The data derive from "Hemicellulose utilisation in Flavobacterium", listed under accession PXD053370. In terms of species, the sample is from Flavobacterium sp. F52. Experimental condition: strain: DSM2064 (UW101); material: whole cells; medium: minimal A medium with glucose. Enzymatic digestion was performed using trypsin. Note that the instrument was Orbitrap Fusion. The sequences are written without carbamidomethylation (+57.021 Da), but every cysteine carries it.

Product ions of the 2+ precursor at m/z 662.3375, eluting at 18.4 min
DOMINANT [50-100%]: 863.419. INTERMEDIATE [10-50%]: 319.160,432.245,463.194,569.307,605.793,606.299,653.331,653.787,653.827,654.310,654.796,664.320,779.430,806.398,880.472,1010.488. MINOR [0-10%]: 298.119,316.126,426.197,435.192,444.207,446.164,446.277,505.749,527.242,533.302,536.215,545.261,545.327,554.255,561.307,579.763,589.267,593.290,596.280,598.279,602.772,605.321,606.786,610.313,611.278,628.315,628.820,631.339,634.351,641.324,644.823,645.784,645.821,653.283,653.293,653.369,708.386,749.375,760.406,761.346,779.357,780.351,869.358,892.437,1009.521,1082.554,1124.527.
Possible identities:
  GEKETAYILDGK, 90%
Elemental formula: C58H94N14O21
Monoisotopic mass: 1322.6718 Da
Share of listed intensity explained: 28%
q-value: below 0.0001
Measured neutral mass: 1322.660 Da
Order taken from the database: G1-E2, D10-K12
Labelled peaks: prec-NH3++ 653.83, y10++ 569.31, y8 880.47, y3 319.16, y4 432.25, prec-H2O++ 653.33, y7 779.43, b8 892.44, b4 444.21, y9 1009.52, y6 708.39, b4-H2O 426.20, b6-H2O 598.28, b5 545.26, y5 545.33, b5-H2O 527.24, b7-H2O 761.35, b7 779.36